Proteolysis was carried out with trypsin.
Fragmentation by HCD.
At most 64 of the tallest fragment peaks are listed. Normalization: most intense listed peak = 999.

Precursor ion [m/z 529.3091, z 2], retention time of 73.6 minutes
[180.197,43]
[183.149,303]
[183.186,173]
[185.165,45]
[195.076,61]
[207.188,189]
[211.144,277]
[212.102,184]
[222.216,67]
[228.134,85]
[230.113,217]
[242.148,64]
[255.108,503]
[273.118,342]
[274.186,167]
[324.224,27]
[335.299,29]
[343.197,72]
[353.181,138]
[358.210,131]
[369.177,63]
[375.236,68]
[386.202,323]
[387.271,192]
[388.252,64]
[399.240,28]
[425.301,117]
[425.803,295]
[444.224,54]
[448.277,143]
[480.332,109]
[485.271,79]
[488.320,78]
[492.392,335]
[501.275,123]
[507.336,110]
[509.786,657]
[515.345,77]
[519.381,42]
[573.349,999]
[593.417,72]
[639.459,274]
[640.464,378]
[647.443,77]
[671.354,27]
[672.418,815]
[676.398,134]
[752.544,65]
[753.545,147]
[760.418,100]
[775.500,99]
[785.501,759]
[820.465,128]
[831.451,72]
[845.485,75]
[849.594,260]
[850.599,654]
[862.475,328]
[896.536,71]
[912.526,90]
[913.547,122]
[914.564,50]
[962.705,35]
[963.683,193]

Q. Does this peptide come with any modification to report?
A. Yes, list carbamylation on the N-terminus.

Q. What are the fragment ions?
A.
255.108: b2-H2O
273.118: b2
274.186: y2
358.210: a3
369.177: b3-NH3
386.202: b3
387.271: y3
399.240: LVW internal
485.271: b4
573.349: y4
671.354: b5
672.418: y5
785.501: y6
896.536: y7-NH3

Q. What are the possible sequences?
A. [Carbamyl]-TQLVWLVR [99%]

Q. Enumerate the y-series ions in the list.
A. y2, y3, y4, y5 and y6.

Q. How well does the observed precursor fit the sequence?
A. The m/z calculates to 529.3113, so the error is -4.1 ppm.